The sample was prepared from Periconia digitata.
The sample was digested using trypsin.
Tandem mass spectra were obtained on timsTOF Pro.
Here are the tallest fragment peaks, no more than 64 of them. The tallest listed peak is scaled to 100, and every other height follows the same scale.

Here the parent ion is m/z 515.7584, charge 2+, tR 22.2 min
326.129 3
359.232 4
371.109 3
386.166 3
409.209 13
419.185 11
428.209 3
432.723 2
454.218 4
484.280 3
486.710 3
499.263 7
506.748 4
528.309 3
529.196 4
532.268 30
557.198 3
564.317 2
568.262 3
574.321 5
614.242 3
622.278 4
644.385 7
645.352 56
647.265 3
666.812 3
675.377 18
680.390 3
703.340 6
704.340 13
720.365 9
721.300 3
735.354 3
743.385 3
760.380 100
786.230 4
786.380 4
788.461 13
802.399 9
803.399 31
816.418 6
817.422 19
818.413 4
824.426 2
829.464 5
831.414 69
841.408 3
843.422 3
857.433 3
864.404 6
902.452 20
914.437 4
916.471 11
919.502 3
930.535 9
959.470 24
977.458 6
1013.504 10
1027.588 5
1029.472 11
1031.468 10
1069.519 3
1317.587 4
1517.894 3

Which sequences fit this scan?
AGAADLLEDR
Chance of being right: 99%

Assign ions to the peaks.
b5 = 386.166, y3 = 419.185, precursor-18(2+) = 506.748, y4 = 532.268, y5 = 645.352, y6 = 760.380, y7 = 831.414, y8 = 902.452, y9 = 959.470